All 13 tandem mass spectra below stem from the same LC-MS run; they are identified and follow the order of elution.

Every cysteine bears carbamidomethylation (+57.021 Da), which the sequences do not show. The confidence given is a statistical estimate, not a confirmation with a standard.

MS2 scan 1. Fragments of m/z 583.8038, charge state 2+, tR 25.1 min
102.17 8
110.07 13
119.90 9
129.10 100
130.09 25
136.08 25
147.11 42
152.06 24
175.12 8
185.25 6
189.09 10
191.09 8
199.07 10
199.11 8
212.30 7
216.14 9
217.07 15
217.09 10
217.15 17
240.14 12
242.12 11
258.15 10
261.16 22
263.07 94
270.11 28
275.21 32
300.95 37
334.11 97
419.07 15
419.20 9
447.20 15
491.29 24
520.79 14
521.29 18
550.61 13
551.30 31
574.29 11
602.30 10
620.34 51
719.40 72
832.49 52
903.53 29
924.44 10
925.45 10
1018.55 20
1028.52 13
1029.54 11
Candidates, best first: {"M[Oxidation]DALVESEKK picked at isotope +1": "99%"}
Modified residues: oxidation on M1; Chemical formula: C48H84N12O19S; Explained intensity: 70%; Bond coverage: 8 of 9
Fragment assignments:
- 147.11: y1
- 275.21: y2
- 491.29: y4
- 620.34: y5
- 719.40: y6
- 832.49: y7
- 903.53: y8
- 1018.55: y9
- 263.07: b2
- 334.11: b3
- 447.20: b4
- 129.10: y1-H2O
- 130.09: y1-NH3
- 199.07: b2-CH4SO
- 270.11: b3-CH4SO
- 419.20: a4
- 551.30: parent-CH4SO++
- 574.29: parent-H2O++
- 189.09: internal ES-CO
- 217.09: internal ES
- 240.14: internal EK-H2O
- 258.15: internal EK

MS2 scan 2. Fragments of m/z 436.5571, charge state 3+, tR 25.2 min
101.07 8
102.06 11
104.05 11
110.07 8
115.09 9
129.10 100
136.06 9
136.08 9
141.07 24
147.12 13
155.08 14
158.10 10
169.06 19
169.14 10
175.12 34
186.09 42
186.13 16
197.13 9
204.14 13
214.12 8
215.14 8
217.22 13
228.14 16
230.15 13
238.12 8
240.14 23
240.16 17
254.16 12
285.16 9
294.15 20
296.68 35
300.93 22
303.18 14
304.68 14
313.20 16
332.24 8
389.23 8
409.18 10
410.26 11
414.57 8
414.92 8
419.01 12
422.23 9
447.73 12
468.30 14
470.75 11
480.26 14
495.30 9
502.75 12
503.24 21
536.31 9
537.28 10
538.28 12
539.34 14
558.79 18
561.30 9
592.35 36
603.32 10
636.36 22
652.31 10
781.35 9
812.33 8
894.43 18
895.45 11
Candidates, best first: {"ANVQIEDKDM[Oxidation]K picked at isotope +1": "99%"}
Modified residues: oxidation on M10; Chemical formula: C53H91N15O21S; Explained intensity: 38%; Bond coverage: 9 of 10
Fragment assignments:
- 147.12: y1
- 294.15: y2
- 409.18: y3
- 537.28: y4
- 652.31: y5
- 781.35: y6
- 894.43: y7
- 447.73: y7++
- 186.09: b2
- 285.16: b3
- 129.10: y1-H2O
- 230.15: y2-CH4SO
- 502.75: y8-H2O++
- 503.24: y8-NH3++
- 169.06: b2-NH3
- 158.10: a2
- 101.07: immonium Q
- 102.06: immonium E
- 104.05: immonium M
- 538.28: y4 isotope

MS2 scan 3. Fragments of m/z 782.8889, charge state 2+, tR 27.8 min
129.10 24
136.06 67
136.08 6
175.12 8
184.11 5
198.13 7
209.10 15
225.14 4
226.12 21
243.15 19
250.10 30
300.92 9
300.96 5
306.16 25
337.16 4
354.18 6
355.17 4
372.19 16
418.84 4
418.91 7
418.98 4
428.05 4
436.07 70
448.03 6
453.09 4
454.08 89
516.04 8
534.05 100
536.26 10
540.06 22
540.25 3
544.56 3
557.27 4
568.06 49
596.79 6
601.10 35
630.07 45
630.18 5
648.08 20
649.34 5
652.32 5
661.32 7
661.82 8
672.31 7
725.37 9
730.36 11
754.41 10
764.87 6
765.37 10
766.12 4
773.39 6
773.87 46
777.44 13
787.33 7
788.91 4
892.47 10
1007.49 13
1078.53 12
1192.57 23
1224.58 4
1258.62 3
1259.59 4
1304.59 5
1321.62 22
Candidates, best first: {"NKENADDKITEMR picked at isotope +1": "99%"}
Modified residues: none; Chemical formula: C62H106N20O25S; Explained intensity: 32%; Bond coverage: 11 of 12
Fragment assignments:
- 175.12: y1
- 306.16: y2
- 536.26: y4
- 649.34: y5
- 777.44: y6
- 892.47: y7
- 1007.49: y8
- 1078.53: y9
- 1192.57: y10
- 596.79: y10++
- 1321.62: y11
- 661.32: y11++
- 725.37: y12++
- 243.15: b2
- 372.19: b3
- 557.27: b5
- 672.31: b6
- 787.33: b7
- 1258.62: b11
- 1304.59: y11-NH3
- 652.32: y11-H2O++
- 225.14: b2-H2O
- 226.12: b2-NH3
- 354.18: b3-H2O
- 355.17: b3-NH3
- 540.25: b5-NH3
- 773.39: parent-H2O++
- 773.87: parent-NH3++
- 661.82: y11++ isotope

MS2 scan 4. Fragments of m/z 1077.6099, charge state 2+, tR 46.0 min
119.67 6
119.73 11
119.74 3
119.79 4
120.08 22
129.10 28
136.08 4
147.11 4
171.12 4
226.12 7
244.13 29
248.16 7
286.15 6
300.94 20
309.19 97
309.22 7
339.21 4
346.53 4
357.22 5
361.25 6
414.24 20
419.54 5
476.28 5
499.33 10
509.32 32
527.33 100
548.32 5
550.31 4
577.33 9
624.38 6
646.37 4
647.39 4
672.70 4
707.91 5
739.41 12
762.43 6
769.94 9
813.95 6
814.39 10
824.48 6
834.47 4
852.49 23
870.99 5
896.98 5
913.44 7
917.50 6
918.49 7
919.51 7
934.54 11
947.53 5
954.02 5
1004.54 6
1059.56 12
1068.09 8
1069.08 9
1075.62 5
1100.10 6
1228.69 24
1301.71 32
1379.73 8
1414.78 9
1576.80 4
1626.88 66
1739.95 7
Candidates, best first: {"GIDKLPDIPEKEQISEITK picked at isotope +1": "99%"}
Modified residues: none; Chemical formula: C95H161N23O33; Explained intensity: 56%; Bond coverage: 12 of 18
Fragment assignments:
- 147.11: y1
- 248.16: y2
- 361.25: y3
- 577.33: y5
- 1075.62: y9
- 1301.71: y11
- 1414.78: y12
- 707.91: y12++
- 1626.88: y14
- 813.95: y14++
- 1739.95: y15
- 934.54: y16++
- 171.12: b2
- 286.15: b3
- 414.24: b4
- 527.33: b5
- 624.38: b6
- 739.41: b7
- 852.49: b8
- 896.98: b16++
- 129.10: y1-H2O
- 509.32: b5-H2O
- 834.47: b8-H2O
- 499.33: a5
- 1068.09: parent-H2O++
- 244.13: internal DK
- 357.22: internal IDK

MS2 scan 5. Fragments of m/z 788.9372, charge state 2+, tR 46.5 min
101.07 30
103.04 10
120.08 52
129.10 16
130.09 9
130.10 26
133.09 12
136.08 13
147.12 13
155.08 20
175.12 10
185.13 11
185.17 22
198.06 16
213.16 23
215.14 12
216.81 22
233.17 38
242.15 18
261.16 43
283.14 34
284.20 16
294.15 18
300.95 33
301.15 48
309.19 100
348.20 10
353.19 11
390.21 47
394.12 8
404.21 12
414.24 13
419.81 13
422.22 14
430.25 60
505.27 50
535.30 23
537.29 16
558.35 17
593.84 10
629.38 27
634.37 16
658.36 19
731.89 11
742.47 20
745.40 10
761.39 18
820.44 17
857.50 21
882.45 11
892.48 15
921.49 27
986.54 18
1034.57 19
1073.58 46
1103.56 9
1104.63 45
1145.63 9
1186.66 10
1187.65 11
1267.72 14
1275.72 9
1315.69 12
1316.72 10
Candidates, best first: {"LFEISEDIAKPASR picked at isotope +1": "99%"}
Modified residues: none; Chemical formula: C70H114N18O23; Explained intensity: 34%; Bond coverage: 11 of 13
Fragment assignments:
- 175.12: y1
- 430.25: y4
- 558.35: y5
- 629.38: y6
- 742.47: y7
- 857.50: y8
- 986.54: y9
- 1073.58: y10
- 537.29: y10++
- 1186.66: y11
- 593.84: y11++
- 1315.69: y12
- 658.36: y12++
- 731.89: y13++
- 261.16: b2
- 390.21: b3
- 233.17: a2
- 120.08: immonium F

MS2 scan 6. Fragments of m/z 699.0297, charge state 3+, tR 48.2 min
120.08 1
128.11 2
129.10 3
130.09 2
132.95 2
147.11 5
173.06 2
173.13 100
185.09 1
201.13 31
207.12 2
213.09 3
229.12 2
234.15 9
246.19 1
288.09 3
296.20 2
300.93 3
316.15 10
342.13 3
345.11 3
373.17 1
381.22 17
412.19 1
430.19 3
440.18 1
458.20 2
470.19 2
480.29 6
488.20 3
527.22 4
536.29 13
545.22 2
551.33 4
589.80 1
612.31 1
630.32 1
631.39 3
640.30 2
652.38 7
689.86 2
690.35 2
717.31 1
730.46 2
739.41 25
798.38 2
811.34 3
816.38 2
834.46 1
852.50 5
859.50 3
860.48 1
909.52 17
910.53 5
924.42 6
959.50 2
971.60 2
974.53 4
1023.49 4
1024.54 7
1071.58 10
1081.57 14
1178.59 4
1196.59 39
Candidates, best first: {"SFM[Oxidation]DKGELVPDEVTNGIVK picked at isotope +1": "90%"}
Modified residues: oxidation on M3; Chemical formula: C91H148N22O32S; Explained intensity: 15%; Bond coverage: 9 of 18
Fragment assignments:
- 147.11: y1
- 246.19: y2
- 631.39: y6
- 730.46: y7
- 859.50: y8
- 974.53: y9
- 1071.58: y10
- 536.29: y10++
- 811.34: b7
- 924.42: b8
- 1023.49: b9
- 129.10: y1-H2O
- 130.09: y1-NH3
- 959.50: b9-CH4SO
- 207.12: a2
- 120.08: immonium F

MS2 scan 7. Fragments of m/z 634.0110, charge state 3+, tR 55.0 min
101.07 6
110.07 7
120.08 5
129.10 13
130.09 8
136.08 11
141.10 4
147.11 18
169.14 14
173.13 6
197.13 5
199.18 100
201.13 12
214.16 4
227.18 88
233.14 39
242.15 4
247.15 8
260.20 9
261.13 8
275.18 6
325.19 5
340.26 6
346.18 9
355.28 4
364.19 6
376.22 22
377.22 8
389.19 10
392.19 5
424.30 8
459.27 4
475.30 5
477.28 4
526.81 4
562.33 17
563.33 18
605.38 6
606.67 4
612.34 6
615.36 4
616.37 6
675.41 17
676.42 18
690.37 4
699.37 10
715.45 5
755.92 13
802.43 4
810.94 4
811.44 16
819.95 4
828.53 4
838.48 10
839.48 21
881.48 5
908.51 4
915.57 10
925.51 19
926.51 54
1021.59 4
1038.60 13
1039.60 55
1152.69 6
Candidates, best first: {"M[Oxidation]LQLTEDHSLVNELLK picked at isotope +1": "99%"}
Modified residues: oxidation on M1; Chemical formula: C82H139N21O28S; Explained intensity: 26%; Bond coverage: 10 of 15
Fragment assignments:
- 147.11: y1
- 260.20: y2
- 616.37: y5
- 715.45: y6
- 828.53: y7
- 915.57: y8
- 526.81: y9++
- 699.37: y12++
- 755.92: y13++
- 819.95: y14++
- 261.13: b2
- 389.19: b3
- 129.10: y1-H2O
- 130.09: y1-NH3
- 355.28: y3-H2O
- 690.37: y12-H2O++
- 810.94: y14-H2O++
- 811.44: y14-NH3++
- 197.13: b2-CH4SO
- 325.19: b3-CH4SO
- 233.14: a2
- 612.34: parent-CH4SO+++
- 101.07: immonium Q
- 110.07: immonium H

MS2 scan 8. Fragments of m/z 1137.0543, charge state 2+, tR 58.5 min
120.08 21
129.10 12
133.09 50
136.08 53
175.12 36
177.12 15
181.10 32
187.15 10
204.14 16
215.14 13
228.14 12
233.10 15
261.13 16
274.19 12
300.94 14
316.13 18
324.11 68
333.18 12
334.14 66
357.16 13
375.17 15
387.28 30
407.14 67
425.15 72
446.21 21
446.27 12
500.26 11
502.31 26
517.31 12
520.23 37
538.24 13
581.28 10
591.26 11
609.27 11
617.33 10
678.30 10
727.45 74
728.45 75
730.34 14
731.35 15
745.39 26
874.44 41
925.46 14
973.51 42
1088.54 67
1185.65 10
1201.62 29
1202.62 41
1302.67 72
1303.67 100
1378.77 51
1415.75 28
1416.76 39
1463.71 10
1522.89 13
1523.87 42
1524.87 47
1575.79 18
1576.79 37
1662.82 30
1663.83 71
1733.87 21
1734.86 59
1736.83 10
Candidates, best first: {"YCTIASCITLDVEQDDLVR picked at isotope +2": "99%"}
Modified residues: only the fixed ones; Chemical formula: C95H155N25O35S2; Explained intensity: 63%; Bond coverage: 17 of 18
Fragment assignments:
- 175.12: y1
- 274.19: y2
- 387.28: y3
- 502.31: y4
- 617.33: y5
- 745.39: y6
- 874.44: y7
- 973.51: y8
- 1088.54: y9
- 1201.62: y10
- 1302.67: y11
- 1415.75: y12
- 1575.79: y13
- 1662.82: y14
- 1733.87: y15
- 324.11: b2
- 425.15: b3
- 538.24: b4
- 609.27: b5
- 407.14: b3-H2O
- 520.23: b4-H2O
- 591.26: b5-H2O
- 678.30: b6-H2O
- 581.28: a5
- 187.15: internal TI-CO
- 215.14: internal TI
- 357.16: internal CTI-H2O
- 375.17: internal CTI
- 136.08: immonium Y
- 1202.62: y10 isotope
- 1303.67: y11 isotope
- 1416.76: y12 isotope
- 1576.79: y13 isotope
- 1663.83: y14 isotope
- 1734.86: y15 isotope

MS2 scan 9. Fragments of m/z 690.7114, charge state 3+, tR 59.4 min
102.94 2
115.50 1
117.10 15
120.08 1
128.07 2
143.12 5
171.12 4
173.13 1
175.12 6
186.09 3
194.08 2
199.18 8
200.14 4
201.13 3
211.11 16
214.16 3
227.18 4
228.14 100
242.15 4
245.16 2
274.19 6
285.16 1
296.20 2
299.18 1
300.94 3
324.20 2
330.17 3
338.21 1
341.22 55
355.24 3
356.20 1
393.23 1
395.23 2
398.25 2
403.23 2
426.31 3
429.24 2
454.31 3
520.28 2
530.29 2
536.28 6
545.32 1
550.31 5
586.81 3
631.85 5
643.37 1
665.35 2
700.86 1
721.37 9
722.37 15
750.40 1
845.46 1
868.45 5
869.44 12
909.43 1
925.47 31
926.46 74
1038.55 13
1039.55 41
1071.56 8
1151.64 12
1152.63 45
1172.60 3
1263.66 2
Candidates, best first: {"GLGQLTVEVTPEAMLHFAR picked at isotope +1": "99%"}
Modified residues: none; Chemical formula: C92H149N25O27S; Explained intensity: 27%; Bond coverage: 12 of 18
Fragment assignments:
- 175.12: y1
- 393.23: y3
- 530.29: y4
- 643.37: y5
- 845.46: y7
- 1071.56: y9
- 536.28: y9++
- 1172.60: y10
- 586.81: y10++
- 700.86: y12++
- 750.40: y13++
- 171.12: b2
- 228.14: b3
- 356.20: b4
- 143.12: a2
- 200.14: a3
- 299.18: internal LGQ
- 330.17: internal TVE
- 429.24: internal TVEV
- 120.08: immonium F

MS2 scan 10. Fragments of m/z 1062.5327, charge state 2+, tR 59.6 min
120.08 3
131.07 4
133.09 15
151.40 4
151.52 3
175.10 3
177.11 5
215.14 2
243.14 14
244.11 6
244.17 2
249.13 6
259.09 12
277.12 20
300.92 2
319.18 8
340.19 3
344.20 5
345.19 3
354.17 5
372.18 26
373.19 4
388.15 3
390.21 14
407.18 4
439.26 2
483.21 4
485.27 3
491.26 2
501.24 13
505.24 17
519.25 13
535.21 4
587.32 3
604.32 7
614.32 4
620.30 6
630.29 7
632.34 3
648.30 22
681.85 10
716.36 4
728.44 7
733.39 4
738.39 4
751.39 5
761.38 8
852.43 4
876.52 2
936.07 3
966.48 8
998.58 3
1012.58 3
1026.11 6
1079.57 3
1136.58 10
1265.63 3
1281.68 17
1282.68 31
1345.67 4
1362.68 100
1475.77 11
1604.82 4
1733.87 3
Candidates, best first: {"EFIEELPEGLNTFVGESGR picked at isotope +1": "99%"}
Modified residues: none; Chemical formula: C94H143N23O33; Explained intensity: 71%; Bond coverage: 14 of 18
Fragment assignments:
- 319.18: y3
- 505.24: y5
- 604.32: y6
- 751.39: y7
- 852.43: y8
- 966.48: y9
- 1079.57: y10
- 1136.58: y11
- 1265.63: y12
- 1362.68: y13
- 681.85: y13++
- 1475.77: y14
- 738.39: y14++
- 1604.82: y15
- 1733.87: y16
- 277.12: b2
- 390.21: b3
- 519.25: b4
- 648.30: b5
- 761.38: b6
- 1345.67: y13-NH3
- 501.24: b4-H2O
- 630.29: b5-H2O
- 249.13: a2
- 491.26: a4
- 620.30: a5
- 733.39: a6
- 215.14: internal IE-CO
- 243.14: internal IE
- 259.09: internal EE
- 340.19: internal ELP
- 354.17: internal IEE-H2O
- 372.18: internal IEE
- 485.27: internal IEEL
- 120.08: immonium F

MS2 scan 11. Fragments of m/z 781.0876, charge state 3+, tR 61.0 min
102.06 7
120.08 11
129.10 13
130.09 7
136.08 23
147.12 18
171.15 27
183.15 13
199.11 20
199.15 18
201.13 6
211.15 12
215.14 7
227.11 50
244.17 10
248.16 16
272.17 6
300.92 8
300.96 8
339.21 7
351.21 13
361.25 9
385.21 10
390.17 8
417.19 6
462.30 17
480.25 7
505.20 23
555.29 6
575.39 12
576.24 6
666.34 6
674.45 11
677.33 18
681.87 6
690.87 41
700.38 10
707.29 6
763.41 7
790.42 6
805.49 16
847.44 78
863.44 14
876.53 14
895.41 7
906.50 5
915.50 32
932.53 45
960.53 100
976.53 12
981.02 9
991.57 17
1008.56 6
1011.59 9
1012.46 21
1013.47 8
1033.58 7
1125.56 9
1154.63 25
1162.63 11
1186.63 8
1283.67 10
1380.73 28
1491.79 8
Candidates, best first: {"RYVEELGLPEYDAMVLTLTK picked at isotope +1": "99%"}
Modified residues: none; Chemical formula: C106H170N24O33S; Explained intensity: 69%; Bond coverage: 15 of 19
Fragment assignments:
- 147.12: y1
- 248.16: y2
- 361.25: y3
- 462.30: y4
- 575.39: y5
- 674.45: y6
- 805.49: y7
- 876.53: y8
- 991.57: y9
- 1154.63: y10
- 1283.67: y11
- 1380.73: y12
- 690.87: y12++
- 677.33: b5
- 790.42: b6
- 847.44: b7
- 960.53: b8
- 1186.63: b10
- 129.10: y1-H2O
- 130.09: y1-NH3
- 681.87: y12-H2O++
- 666.34: b11-H2O++
- 932.53: a8
- 183.15: internal LP-CO
- 199.11: internal PE-CO
- 211.15: internal LP
- 215.14: internal LT
- 227.11: internal PE
- 390.17: internal PEY
- 417.19: internal DAMV
- 505.20: internal PEYD
- 576.24: internal PEYDA
- 102.06: immonium E
- 136.08: immonium Y

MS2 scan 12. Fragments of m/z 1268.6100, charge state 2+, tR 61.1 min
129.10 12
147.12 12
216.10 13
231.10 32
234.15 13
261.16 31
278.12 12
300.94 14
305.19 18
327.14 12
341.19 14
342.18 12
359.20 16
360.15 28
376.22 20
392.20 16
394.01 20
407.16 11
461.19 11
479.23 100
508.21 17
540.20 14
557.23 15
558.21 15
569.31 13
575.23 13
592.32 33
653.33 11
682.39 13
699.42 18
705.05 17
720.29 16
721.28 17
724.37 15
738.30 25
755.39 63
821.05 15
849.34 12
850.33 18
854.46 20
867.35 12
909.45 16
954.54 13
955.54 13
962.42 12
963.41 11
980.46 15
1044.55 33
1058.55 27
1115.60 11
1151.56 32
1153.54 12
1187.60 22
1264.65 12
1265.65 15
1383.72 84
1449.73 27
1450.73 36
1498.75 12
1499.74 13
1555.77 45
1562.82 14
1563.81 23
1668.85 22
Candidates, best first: {"TEETNYELGDPVEGFVYISMNK picked at isotope +1": "99%"}
Modified residues: none; Chemical formula: C112H167N25O40S; Explained intensity: 59%; Bond coverage: 18 of 21
Fragment assignments:
- 147.12: y1
- 261.16: y2
- 392.20: y3
- 479.23: y4
- 592.32: y5
- 755.39: y6
- 854.46: y7
- 1058.55: y9
- 1187.60: y10
- 1383.72: y12
- 1498.75: y13
- 1555.77: y14
- 1668.85: y15
- 231.10: b2
- 360.15: b3
- 461.19: b4
- 575.23: b5
- 738.30: b6
- 867.35: b7
- 129.10: y1-H2O
- 557.23: b5-H2O
- 558.21: b5-NH3
- 720.29: b6-H2O
- 721.28: b6-NH3
- 849.34: b7-H2O
- 850.33: b7-NH3
- 962.42: b8-H2O
- 963.41: b8-NH3
- 216.10: internal TN
- 278.12: internal NY
- 407.16: internal NYE
- 508.21: internal ETNY

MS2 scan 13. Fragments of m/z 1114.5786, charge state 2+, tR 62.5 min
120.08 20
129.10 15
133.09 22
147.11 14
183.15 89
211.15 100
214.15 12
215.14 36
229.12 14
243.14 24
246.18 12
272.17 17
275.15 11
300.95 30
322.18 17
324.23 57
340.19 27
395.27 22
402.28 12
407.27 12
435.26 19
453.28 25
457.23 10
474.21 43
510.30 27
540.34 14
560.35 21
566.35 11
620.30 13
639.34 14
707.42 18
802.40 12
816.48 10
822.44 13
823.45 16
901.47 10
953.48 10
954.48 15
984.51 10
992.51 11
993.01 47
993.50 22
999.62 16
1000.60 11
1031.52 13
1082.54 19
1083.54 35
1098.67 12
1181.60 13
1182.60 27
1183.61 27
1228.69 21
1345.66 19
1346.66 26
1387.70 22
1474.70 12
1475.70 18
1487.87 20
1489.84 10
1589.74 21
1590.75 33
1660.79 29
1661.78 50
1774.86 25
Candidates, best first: {"EIPIIADEYVEMDFGTGVVK picked at isotope +3": "99%"}
Modified residues: none; Chemical formula: C101H157N21O33S; Explained intensity: 26%; Bond coverage: 13 of 19
Fragment assignments:
- 147.11: y1
- 246.18: y2
- 402.28: y4
- 560.35: y6
- 707.42: y7
- 822.44: y8
- 953.48: y9
- 1082.54: y10
- 1181.60: y11
- 243.14: b2
- 340.19: b3
- 453.28: b4
- 566.35: b5
- 129.10: y1-H2O
- 322.18: b3-H2O
- 435.26: b4-H2O
- 215.14: a2
- 120.08: immonium F
- 954.48: y9 isotope
- 1182.60: y11 isotope

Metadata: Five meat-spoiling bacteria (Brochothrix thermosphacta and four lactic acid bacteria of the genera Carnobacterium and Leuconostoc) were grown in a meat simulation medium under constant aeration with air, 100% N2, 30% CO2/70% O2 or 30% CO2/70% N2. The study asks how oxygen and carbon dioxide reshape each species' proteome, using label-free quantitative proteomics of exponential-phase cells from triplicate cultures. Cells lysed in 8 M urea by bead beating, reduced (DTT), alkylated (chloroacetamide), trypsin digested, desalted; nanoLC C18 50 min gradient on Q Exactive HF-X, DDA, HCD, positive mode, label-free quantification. Protease used: trypsin. The spectra come from Q Exactive HF-X, and fragmentation was by HCD.